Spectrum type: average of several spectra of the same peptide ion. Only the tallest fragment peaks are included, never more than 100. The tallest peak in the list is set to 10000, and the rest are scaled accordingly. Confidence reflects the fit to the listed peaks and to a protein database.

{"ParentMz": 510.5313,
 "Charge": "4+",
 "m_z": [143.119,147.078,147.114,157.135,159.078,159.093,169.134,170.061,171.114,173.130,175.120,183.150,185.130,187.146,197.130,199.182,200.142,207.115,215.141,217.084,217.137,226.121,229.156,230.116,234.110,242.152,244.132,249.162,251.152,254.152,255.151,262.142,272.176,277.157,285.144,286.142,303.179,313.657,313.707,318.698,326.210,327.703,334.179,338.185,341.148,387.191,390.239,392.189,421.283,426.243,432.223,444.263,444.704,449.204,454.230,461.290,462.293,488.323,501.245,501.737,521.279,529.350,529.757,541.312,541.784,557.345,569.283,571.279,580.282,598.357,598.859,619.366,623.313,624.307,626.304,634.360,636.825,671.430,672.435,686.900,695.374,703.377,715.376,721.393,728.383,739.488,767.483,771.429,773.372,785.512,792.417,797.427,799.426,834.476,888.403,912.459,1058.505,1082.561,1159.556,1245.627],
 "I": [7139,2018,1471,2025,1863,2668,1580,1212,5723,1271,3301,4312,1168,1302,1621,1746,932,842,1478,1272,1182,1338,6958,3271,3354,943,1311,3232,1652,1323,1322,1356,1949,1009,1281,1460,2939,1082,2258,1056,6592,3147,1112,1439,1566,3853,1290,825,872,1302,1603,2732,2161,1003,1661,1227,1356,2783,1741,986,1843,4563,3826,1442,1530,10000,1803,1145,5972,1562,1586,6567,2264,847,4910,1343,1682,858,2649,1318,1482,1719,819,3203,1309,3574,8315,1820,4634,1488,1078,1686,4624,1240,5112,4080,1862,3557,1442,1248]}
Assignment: SRLSIPLITGLDFGHEQR - 0.99
Modifications: none | Elemental formula: C90H147N27O27 | Bond coverage: 14 of 17 | From protein: Murein tetrapeptide carboxypeptidase (ldcA, P76008) | Species: Escherichia coli | Stretches of unproven order: S1-S4
Assignments:
175.120	y1
303.179	y2
432.223	y3
569.283	y4
285.144	y4^2
626.304	y5
313.657	y5^2
773.372	y6
387.191	y6^2
888.403	y7
444.704	y7^2
501.245	y8^2
1058.505	y9
529.757	y9^2
1159.556	y10
580.282	y10^2
636.825	y11^2
444.263	b4
557.345	b5
327.703	b6^2
767.483	b7
571.279	y10-H2O^2
318.698	b6-H2O^2
529.350	a5
739.488	a7
286.142	GLD internal

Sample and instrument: The sample was sourced from Escherichia coli. Fragmentation used: HCD.